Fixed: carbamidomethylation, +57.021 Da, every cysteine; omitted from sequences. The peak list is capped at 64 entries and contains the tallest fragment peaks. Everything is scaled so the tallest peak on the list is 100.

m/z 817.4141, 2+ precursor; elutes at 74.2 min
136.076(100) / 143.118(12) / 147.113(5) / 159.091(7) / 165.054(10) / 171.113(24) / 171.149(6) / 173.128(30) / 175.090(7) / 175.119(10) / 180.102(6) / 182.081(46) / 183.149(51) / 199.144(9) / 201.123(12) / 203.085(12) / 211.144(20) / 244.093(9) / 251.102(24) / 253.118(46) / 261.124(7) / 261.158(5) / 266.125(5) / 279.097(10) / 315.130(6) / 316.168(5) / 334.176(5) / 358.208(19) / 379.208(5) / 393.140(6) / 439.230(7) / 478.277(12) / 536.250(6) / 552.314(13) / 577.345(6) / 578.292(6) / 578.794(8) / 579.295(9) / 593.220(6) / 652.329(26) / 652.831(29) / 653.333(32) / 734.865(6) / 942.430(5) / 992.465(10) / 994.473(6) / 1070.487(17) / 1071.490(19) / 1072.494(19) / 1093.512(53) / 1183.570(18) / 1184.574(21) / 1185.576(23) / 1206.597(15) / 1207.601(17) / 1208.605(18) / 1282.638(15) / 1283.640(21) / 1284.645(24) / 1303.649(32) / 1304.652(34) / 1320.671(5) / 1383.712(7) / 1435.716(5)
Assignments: 136.076 [Y immonium]; 182.081 [y1]; 251.102 [a2]; 253.118 [y2]; 279.097 [b2]; 315.130 [internal NEA]; 334.176 [y3-H2O]; 379.208 [internal HQI]; 393.140 [b3]; 478.277 [internal LVHQ]; 593.220 [b5]; 942.430 [b8]; 1070.487 [b9]; 1071.490 [b9 M+1]; 1072.494 [b9 M+2]; 1183.570 [b10]; 1184.574 [b10 M+1]; 1185.576 [b10 M+2]; 1282.638 [b11]; 1283.640 [b11 M+1]; 1284.645 [b11 M+2]; 1435.716 [b13-NH3]
Top hit: DYNEALVHQIVVAY (99%)
Modified residues: none
Calculated monoisotopic mass: 1632.8148 Da
Precursor mass error: -0.7 ppm
Explained intensity: 42%
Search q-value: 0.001

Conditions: Peptides were produced with trypsin as the protease. MS2 spectra: HCD, acquired on Orbitrap Fusion.